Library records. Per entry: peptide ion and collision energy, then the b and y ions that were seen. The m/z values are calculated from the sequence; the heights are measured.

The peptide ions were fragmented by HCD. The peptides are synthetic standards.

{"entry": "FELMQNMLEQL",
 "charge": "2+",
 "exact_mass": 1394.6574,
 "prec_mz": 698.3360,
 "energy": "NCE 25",
 "moz": [260.160,894.385,390.202,277.118,763.344,1007.469,132.102],
 "rel": [999,708,579,535,524,414,347],
 "ion": ["y2","b7","b3","b2","b6","b8","y1"]}

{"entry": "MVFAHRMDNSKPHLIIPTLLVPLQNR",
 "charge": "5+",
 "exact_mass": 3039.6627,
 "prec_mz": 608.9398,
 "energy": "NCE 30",
 "moz": [627.357,314.182,945.995,630.999,697.033,1045.045,1101.587,530.305,417.220,889.453,726.426,734.727,663.350,593.305,175.119,231.116,772.422,1158.129,363.716,378.185,289.162],
 "rel": [999,258,186,114,110,107,99,95,95,87,81,66,53,48,47,39,27,25,13,11,8],
 "ion": ["y5","y5(2+)","b16(2+)","b16(3+)","b18(3+)","b18(2+)","b19(2+)","y4","y3","b15(2+)","y6","b19(3+)","b17(3+)","b15(3+)","y1","b2","b20(3+)","b20(2+)","y6(2+)","b3","y2"]}

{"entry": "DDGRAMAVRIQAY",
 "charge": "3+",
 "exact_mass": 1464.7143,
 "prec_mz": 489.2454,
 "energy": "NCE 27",
 "moz": [642.828,182.081,607.309,618.338,253.118,486.738,231.061,543.280,749.430,650.362,820.468,675.851,717.298,646.261,515.221,359.153,323.634,258.114],
 "rel": [999,701,686,184,154,103,71,70,53,52,52,52,51,50,40,25,16,14],
 "ion": ["b12(2+)","y1","b11(2+)","y11(2+)","y2","b9(2+)","b2","b10(2+)","y6","y5","y7","y12(2+)","b7","b6","b5","b7(2+)","b6(2+)","b5(2+)"]}

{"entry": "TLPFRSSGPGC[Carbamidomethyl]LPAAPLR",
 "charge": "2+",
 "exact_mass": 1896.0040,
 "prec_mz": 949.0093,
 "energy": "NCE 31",
 "moz": [175.119,624.383,1282.657,385.256,841.943,1273.636,1512.763,456.293,1051.572,1108.593,1195.625,215.139,615.361,737.467,312.192,898.485,789.425],
 "rel": [999,659,480,454,400,317,168,164,161,153,148,136,135,119,118,109,102],
 "ion": ["y1","y6","y13","y3","y16(2+)","b12","b15","y4","y10","y11","y12","b2","b5","y7","b3","y17(2+)","b7"]}

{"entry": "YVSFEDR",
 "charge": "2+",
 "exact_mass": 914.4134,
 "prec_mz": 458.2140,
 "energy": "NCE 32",
 "moz": [653.289,175.119,752.357,290.146,263.139,566.257,419.188,350.171,283.632,327.148],
 "rel": [999,175,113,106,94,80,47,11,3,2],
 "ion": ["y5","y1","y6","y2","b2","y4","y3","b3","y4(2+)","y5(2+)"]}

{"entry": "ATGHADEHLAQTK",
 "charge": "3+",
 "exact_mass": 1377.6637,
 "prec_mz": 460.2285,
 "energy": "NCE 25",
 "moz": [603.797,413.725,560.340,447.256,553.237,410.173,506.757,575.286,654.321,173.092,466.715,349.203,682.279,248.160,566.263,1012.506,147.113,502.233,367.172,819.338,941.469,376.219,697.399,438.210,471.238,616.786,826.442,932.422,280.674,230.114],
 "rel": [999,549,468,418,413,360,334,263,196,187,153,138,132,115,100,98,96,81,78,74,51,49,46,41,41,36,30,23,17,10],
 "ion": ["y11(2+)","y7(2+)","y5","y4","b6","b8(2+)","y9(2+)","y10(2+)","y12(2+)","b2","b9(2+)","y6(2+)","b7","y2","b11(2+)","y9","y1","b10(2+)","b4","b8","y8","y3","y6","b5","y8(2+)","b12(2+)","y7","b9","y5(2+)","b3"]}

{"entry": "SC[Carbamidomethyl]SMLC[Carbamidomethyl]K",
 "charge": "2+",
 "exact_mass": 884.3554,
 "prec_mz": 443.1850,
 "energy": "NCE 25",
 "moz": [638.300,248.070,399.669,307.143,551.268,420.228,147.113,798.331,335.102],
 "rel": [999,305,168,151,137,120,82,42,42],
 "ion": ["y5","b2","y6(2+)","y2","y4","y3","y1","y6","b3"]}

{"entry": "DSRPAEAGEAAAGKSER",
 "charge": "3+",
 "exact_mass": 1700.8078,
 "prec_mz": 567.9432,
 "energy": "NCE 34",
 "moz": [576.310,647.347,718.384,913.401,457.204,324.177,395.214,492.723,784.358,359.696,656.300,789.421,391.194,984.438,288.659,727.337,175.119,392.683,672.331,519.289,528.241,1055.475,359.167,364.172,488.246,523.765,459.736,527.257,975.485,328.654,764.355,918.464,260.148,1126.512,304.162,203.066,699.834,588.286,563.760,1183.534,1046.522],
 "rel": [999,921,651,584,447,437,435,425,416,392,324,317,276,257,214,205,185,171,150,145,144,136,133,119,79,73,62,56,49,45,40,39,36,35,26,24,22,22,18,16,16],
 "ion": ["y5","y6","y7","b9","b9(2+)","y6(2+)","y8(2+)","b10(2+)","b8","y7(2+)","b6","y8","y3","b10","y5(2+)","b7","y1","b8(2+)","y14(2+)","y4","b11(2+)","b11","b3","b7(2+)","y10(2+)","y11(2+)","y9(2+)","b5","y10","b6(2+)","b16(2+)","y9","y4(2+)","b12","y2","b2","b15(2+)","y12(2+)","b12(2+)","b13","y11"]}

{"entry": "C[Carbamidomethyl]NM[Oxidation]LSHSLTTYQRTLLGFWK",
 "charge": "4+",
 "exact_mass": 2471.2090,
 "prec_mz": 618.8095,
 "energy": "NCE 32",
 "moz": [757.412,147.113,857.470,733.386,813.954,706.888,333.192,684.374,656.364,537.282,617.669,771.400,275.081,380.149,646.679,969.515,422.116,574.832,650.366,608.291],
 "rel": [999,542,506,469,396,386,333,295,252,232,217,189,169,165,141,132,109,61,57,50],
 "ion": ["y12(2+)","y1","y14(2+)","y18(3+)","y13(2+)","y11(2+)","y2","y17(3+)","y10(2+)","y4","y15(3+)","y19(3+)","b2","b6(2+)","y16(3+)","y16(2+)","b3","y9(2+)","y5","b15(3+)"]}

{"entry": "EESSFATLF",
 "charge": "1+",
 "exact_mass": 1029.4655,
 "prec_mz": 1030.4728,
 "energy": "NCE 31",
 "moz": [259.092,346.124,580.225,279.170,651.262,166.086],
 "rel": [999,475,393,375,364,152],
 "ion": ["b2","b3","b5","y2","b6","y1"]}